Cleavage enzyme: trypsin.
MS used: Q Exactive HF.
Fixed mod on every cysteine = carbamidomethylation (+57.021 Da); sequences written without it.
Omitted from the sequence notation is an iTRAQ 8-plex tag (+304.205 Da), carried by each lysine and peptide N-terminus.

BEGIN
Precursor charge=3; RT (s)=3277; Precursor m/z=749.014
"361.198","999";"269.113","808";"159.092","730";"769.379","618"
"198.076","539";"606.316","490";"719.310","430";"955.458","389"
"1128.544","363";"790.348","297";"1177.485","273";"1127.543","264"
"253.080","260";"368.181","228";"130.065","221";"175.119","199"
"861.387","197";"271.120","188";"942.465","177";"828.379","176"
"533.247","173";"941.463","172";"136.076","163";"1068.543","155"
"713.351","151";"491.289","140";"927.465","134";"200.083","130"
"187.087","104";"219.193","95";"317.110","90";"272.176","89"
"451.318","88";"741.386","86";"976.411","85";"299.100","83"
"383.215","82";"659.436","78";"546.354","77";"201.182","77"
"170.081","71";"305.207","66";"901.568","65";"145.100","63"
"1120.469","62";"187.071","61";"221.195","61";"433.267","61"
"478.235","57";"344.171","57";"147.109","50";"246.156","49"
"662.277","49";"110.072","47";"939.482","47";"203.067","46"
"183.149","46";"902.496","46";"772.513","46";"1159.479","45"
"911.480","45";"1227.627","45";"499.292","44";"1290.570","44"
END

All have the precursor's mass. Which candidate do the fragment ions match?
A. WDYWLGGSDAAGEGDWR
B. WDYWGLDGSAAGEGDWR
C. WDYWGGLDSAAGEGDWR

Candidate A.

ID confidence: almost certain, 99%
Fragment annotation:
- y1, 175.119
- y2, 361.198
- y4, 533.247
- y5, 662.277
- y6, 719.310
- y7, 790.348
- y8, 861.387
- y9, 976.411
- y11, 1120.469
- y12, 1177.485
- y13, 1290.570
- b1, 491.289
- b2, 606.316
- b3, 769.379
- b4, 955.458
- b5, 1068.543
- y2-NH3, 344.171
- y12-H2O, 1159.479
- a3, 741.386
- a4, 927.465
- int DA, 187.071
- int SD, 203.067
- int GGSD, 317.110
- imm Y, 136.076
- imm W, 159.092